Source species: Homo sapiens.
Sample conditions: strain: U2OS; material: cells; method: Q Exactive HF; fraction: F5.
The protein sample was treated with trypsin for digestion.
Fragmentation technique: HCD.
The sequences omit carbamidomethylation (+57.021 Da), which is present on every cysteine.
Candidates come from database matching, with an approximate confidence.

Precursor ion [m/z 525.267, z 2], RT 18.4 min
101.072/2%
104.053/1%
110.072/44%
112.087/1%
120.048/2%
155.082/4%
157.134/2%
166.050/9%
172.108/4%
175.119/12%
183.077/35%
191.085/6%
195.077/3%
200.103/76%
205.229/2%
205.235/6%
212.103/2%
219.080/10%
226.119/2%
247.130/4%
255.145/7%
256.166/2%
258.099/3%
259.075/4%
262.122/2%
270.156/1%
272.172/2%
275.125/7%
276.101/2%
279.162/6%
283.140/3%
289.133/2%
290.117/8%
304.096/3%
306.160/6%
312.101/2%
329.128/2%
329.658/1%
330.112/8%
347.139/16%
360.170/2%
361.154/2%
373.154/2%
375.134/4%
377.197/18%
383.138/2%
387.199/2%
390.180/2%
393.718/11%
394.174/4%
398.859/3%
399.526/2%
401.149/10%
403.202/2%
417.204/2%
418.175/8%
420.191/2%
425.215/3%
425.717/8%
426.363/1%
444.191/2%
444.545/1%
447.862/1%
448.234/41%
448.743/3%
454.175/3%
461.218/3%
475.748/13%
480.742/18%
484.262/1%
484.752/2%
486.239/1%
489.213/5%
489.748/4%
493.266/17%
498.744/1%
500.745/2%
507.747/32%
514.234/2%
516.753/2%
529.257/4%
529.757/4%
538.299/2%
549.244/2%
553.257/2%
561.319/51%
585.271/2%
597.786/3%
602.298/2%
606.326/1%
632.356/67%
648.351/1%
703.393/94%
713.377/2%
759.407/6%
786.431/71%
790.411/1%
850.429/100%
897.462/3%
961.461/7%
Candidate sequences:
1. AQM[Oxidation]AALAAMR	0.99
Mods: oxidation on M3
Share of listed intensity explained: 74%
Bond coverage: 9 of 9
Neutral mass: 1048.519 Da
Residues whose order the peaks leave open: none
Interpreted peaks:
* 101.072 = imm(Q)
* 104.053 = imm(M)
* 112.087 = imm(R-NH3)
* 172.108 = a2
* 175.119 = y1
* 183.077 = b2-NH3
* 191.085 = internal-M[Oxidation]A-CO
* 200.103 = b2
* 219.080 = internal-M[Oxidation]A
* 256.166 = internal-AAL
* 276.101 = internal-QM[Oxidation]
* 283.140 = b3-CH4SO
* 289.133 = y2-NH3
* 290.117 = internal-M[Oxidation]AA
* 306.160 = y2
* 329.128 = b3-H2O
* 330.112 = b3-NH3
* 347.139 = b3
* 360.170 = y3-NH3
* 377.197 = y3
* 390.180 = a4
* 393.718 = y8-CH4SO++
* 401.149 = b4-NH3
* 403.202 = internal-M[Oxidation]AAL
* 417.204 = y8-NH3++
* 418.175 = b4
* 425.215 = b5-CH4SO
* 425.717 = y8++
* 448.234 = y4
* 461.218 = a5
* 489.213 = b5
* 489.748 = y9++
* 493.266 = p-CH4SO++
* 516.753 = p-NH3++
* 538.299 = b6-CH4SO
* 561.319 = y5
* 585.271 = b6-NH3
* 602.298 = b6
* 632.356 = y6
* 703.393 = y7
* 786.431 = y8-CH4SO
* 850.429 = y8
* 961.461 = y9-NH3